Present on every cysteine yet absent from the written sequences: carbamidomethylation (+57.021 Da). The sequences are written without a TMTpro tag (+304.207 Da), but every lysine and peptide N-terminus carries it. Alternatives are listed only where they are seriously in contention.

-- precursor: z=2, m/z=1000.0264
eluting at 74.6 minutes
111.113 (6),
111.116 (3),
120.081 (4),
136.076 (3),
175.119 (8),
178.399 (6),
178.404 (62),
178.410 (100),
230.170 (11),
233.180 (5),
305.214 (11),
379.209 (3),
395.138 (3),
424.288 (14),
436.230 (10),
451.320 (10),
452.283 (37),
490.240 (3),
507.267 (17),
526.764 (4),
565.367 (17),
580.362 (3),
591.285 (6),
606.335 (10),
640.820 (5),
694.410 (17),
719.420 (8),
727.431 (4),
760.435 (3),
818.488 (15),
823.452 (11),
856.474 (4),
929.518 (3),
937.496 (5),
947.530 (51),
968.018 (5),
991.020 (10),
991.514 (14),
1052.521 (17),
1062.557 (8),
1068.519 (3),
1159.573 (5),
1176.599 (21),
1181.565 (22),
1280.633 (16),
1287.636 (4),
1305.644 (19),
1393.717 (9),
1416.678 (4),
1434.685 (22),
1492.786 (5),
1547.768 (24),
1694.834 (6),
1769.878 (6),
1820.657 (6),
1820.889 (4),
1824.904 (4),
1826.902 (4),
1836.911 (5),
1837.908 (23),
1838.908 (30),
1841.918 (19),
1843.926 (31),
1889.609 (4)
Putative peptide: FIEENDEVLVAGFGR
Probability: 99%
Lower-ranked matches: none in contention
Backbone bonds with an ion: 13 of 14; Source protein: Small ribosomal subunit protein uS12 (RPS23, P62266); Species: Homo sapiens; Termini: one end was not made by the enzyme
Identified fragments: 175.119 [y1] | 379.209 [y3] | 436.230 [y4] | 507.267 [y5] | 606.335 [y6] | 719.420 [y7] | 818.488 [y8] | 947.530 [y9] | 1062.557 [y10] | 1176.599 [y11] | 1305.644 [y12] | 1434.685 [y13] | 1547.768 [y14] | 452.283 [b1] | 565.367 [b2] | 694.410 [b3] | 823.452 [b4] | 937.496 [b5] | 1052.521 [b6] | 1181.565 [b7] | 1280.633 [b8] | 1393.717 [b9] | 1492.786 [b10] | 490.240 [y5-NH3] | 929.518 [y9-H2O] | 1159.573 [y11-NH3] | 1287.636 [y12-H2O] | 1416.678 [y13-H2O] | 424.288 [a1] | 991.020 [precursor-H2O²⁺] | 991.514 [precursor-NH3²⁺] | 120.081 [imm F] | 305.214 [cleaved tag]

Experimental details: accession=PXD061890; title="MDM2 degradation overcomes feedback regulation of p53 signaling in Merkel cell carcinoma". Species: Homo sapiens. Protein cleavage by trypsin. Which instrument and fragmentation? Orbitrap Fusion Lumos and HCD.